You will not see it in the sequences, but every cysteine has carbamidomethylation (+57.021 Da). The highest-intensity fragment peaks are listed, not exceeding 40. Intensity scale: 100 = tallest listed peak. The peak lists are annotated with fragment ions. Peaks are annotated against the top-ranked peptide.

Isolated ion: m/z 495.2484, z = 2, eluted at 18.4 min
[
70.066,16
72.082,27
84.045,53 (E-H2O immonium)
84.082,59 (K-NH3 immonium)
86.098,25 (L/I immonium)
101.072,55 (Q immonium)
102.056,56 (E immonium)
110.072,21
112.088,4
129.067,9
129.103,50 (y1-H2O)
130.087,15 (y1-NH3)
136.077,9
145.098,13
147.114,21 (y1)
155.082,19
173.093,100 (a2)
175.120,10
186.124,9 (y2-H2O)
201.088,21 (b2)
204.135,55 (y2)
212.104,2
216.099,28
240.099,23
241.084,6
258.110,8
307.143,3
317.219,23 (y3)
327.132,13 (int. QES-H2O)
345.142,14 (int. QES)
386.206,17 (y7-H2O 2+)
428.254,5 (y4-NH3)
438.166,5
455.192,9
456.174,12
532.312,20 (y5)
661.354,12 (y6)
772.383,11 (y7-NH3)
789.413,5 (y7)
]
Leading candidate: AEQESQIGK, 0.99
Formula: C40H68N12O17; Cleavages seen: 6 of 8; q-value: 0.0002; Neutral mass: 988.482 Da

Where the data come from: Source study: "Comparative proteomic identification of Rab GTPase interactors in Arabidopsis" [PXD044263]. Taxonomy: Arabidopsis thaliana. Liquid-grown seedling roots treated with NAA; DTSSP crosslinking, microsome solubilisation in CHAPS, anti-GFP magnetic bead co-IP; short SDS-PAGE, in-gel trypsin digestion; C18 nanoLC 60 min gradient, Q Exactive HF, top-12 HCD. Sample details: strain: Col-0; material: roots; treatment: naphthyl acetic acid; dose: 5 µM; time: 3 days after treatment (17 days growth); medium: 0.3x Murashige and Skoog, 1% sucrose, liquid; extract: anti-GFP co-immunoprecipitation of crosslinked microsomes. The proteins underwent trypsin digestion.